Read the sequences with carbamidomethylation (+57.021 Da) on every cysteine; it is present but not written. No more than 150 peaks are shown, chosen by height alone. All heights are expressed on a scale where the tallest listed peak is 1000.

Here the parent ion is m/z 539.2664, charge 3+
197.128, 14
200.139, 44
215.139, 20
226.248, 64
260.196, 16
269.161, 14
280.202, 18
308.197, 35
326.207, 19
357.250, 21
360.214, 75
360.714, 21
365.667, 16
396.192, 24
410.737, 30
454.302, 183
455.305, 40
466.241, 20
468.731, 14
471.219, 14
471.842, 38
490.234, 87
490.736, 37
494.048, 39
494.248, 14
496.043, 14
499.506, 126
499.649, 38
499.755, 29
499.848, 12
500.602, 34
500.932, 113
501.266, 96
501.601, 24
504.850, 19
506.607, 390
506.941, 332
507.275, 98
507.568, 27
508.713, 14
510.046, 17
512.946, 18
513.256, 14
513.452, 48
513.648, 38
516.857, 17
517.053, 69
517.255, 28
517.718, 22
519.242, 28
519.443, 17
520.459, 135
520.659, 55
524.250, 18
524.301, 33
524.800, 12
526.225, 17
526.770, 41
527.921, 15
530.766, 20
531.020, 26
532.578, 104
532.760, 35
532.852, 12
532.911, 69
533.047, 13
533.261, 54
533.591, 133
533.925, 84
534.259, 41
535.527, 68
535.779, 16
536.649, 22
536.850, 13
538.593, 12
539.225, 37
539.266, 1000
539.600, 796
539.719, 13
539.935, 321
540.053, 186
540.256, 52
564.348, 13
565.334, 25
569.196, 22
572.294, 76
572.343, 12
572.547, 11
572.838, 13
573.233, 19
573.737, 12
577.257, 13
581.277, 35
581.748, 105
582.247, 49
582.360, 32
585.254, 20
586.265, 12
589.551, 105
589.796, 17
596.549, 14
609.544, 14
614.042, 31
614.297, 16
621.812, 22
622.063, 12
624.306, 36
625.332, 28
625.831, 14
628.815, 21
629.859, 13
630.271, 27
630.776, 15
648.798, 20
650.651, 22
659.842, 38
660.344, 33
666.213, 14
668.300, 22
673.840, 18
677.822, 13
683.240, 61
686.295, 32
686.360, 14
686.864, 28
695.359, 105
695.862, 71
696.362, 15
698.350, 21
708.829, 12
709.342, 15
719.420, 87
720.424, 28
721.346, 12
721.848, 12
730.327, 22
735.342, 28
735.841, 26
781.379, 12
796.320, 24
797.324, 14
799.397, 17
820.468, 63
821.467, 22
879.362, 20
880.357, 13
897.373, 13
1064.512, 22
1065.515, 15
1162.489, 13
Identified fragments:
ion	m/z
int. LT-H2O	197.13
b2	200.14
int. LT	215.14
y2	260.20
b3-H3PO4	269.16
int. PPL	308.20
y3	357.25
y6++	360.21
y6++ isotope	360.71
y7++	410.74
y4	454.30
y4 isotope	455.31
int. NLTH	466.24
b9-H3PO4++	468.73
b5-H3PO4	471.22
parent-H3PO4+++	506.61
parent-H3PO4+++ isotope	506.94
parent-H3PO4+++ 2nd isotope	507.28
b9-H2O++	508.71
b9++	517.72
y9++	524.30
y9++ isotope	524.80
b10-H3PO4++	532.76
parent-H2O+++	533.26
parent-NH3+++	533.59
parent-NH3+++ isotope	533.93
parent-NH3+++ 2nd isotope	534.26
parent+++	539.27
parent+++ isotope	539.60
parent+++ 2nd isotope	539.94
y5-NH3	565.33
b5	569.20
b10-NH3++	573.23
b10-NH3++ isotope	573.74
b10++	581.75
b10++ isotope	582.25
y5	582.36
y11++	625.33
y11++ isotope	625.83
b11++	630.27
b11++ isotope	630.78
y12-H3PO4++	659.84
y12-H3PO4++ isotope	660.34
b6-NH3	666.21
b6	683.24
b13-H3PO4++	686.36
y13-H3PO4++	695.36
y13-H3PO4++ isotope	695.86
y13-H3PO4++ 2nd isotope	696.36
b7-H3PO4	698.35
y12++	708.83
y6	719.42
y6 isotope	720.42
b13++	735.34
b13++ isotope	735.84
b7	796.32
b7 isotope	797.32
b8-H3PO4	799.40
y7	820.47
y7 isotope	821.47
b8-H2O	879.36
b8	897.37
b10-H3PO4	1064.51
b10-H3PO4 isotope	1065.52
b10	1162.49
Potential peptides:
1. KAS[+79.9663]SDNLTHQPPLK, fairly confident, 90%
2. KASS[+79.9663]DNLTHQPPLK, doubtful, 10%
Error: +0.4 ppm | Intensity explained: 64% | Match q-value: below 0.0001

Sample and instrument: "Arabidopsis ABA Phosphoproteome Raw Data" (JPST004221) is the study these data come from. Taxonomy: Arabidopsis thaliana. Recorded for this sample: strain: Col-0; genotype: wild type; material: root; treatment: abscisic acid (ABA); dose: 50 µM; time: 0 min; extract: phosphopeptide enrichment (HAMMOC). Protease: trypsin. Spectra were recorded on Q Exactive using HCD fragmentation.